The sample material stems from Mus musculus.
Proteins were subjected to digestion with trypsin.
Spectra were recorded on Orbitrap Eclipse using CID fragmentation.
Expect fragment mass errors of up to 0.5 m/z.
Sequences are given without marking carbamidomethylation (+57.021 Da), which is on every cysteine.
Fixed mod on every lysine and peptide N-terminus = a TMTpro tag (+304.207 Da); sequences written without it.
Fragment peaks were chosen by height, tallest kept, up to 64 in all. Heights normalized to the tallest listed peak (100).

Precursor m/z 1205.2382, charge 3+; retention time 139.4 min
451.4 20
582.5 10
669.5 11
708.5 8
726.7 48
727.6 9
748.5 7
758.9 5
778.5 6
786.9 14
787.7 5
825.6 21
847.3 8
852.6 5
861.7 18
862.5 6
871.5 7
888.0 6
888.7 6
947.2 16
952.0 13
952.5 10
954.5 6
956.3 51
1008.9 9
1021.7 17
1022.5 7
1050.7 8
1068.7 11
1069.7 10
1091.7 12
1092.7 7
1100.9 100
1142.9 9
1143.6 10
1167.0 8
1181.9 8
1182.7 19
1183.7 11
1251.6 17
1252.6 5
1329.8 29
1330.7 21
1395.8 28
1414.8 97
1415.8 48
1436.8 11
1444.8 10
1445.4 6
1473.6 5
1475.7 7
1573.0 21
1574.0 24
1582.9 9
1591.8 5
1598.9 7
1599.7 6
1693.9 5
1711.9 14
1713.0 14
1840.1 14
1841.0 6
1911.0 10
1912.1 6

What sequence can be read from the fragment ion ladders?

Precursor m/z 1205.2382, charge 3+, neutral mass 3612.693 Da.

Beginning at water plus a proton (19.018), read the y ions from the C-terminus:
y1 451.4: +432.4 = K(+304.21)
y2 582.5: +131.1 = M
y3 669.5: +87.0 = S
y4 726.7: +57.2 = G
y5 825.6: +98.9 = V
y6 954.5: +128.9 = E
y7 1068.7: +114.2 = N
y8 1182.7: +114.0 = N
y9 1329.8: +147.1 = F
y11 1573.0: +243.2 = maybe D + Q, or E + N, or G + W, or R + S; order not shown
The whole peptide (MH+) lies 2040.7 above the last y ion, matching a gap of unknown composition

Reading the b ions from the N-terminus, with a proton (1.007) as the start:
b 748.5: +747.5 = a gap of unknown composition
b 861.7: +113.2 = L/I
b 1021.7: +160.0 = C(+57.02)
b 1251.6: +229.9 = maybe D + D, or E + T, or M + V; order not shown
b 1414.8: +163.2 = Y
b 1598.9: +184.1 = maybe A + L/I, or P + S; order not shown
b 1711.9: +113.0 = L/I
b 1840.1: +128.2 = Q
b 1911.0: +70.9 = A

b 1911.0 plus y 1573.0 differs from the neutral mass plus two protons by 130.7 = M

So far the sequence reads (747.5 Da)LC(229.9 Da)Y(184.1 Da)LQAM(243.2 Da)FNNEVGSMK, with masses in place of the unread parts. L = Leu or Ile.

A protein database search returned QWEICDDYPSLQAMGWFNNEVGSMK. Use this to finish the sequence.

The gap of 747.5 is (+304.21)-QWE, calculated 747.388.
The gap of 229.9 is DD, calculated 230.054.
The gap of 184.1 is PS, calculated 184.085.
The gap of 243.2 is GW, calculated 243.101.
Total: 3612.697 Da calculated, 3612.693 Da from the precursor.

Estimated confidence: 99%
Explained peaks: 451.4 = y1, 582.5 = y2, 669.5 = y3, 708.5 = y4-18, 726.7 = y4, 727.6 = y4 isotope, 748.5 = b3, 825.6 = y5, 852.6 = y12(2+), 861.7 = b4, 862.5 = b4 isotope, 888.0 = y13(2+), 947.2 = b13-18(2+), 952.0 = y14(2+), 954.5 = y6, 956.3 = b13(2+), 1008.9 = y15(2+), 1021.7 = b5, 1022.5 = b5 isotope, 1050.7 = y7-18, 1068.7 = y7, 1091.7 = y17-18(2+), 1100.9 = y17(2+), 1182.7 = y8, 1183.7 = y8 isotope, 1251.6 = b7, 1252.6 = b7 isotope, 1329.8 = y9, 1414.8 = b8, 1415.8 = b8 isotope, 1444.8 = b21(2+), 1573.0 = y11, 1598.9 = b10, 1599.7 = b10 isotope, 1693.9 = b11-18, 1711.9 = b11, 1713.0 = b11 isotope, 1840.1 = b12, 1841.0 = b12 isotope, 1911.0 = b13, 1912.1 = b13 isotope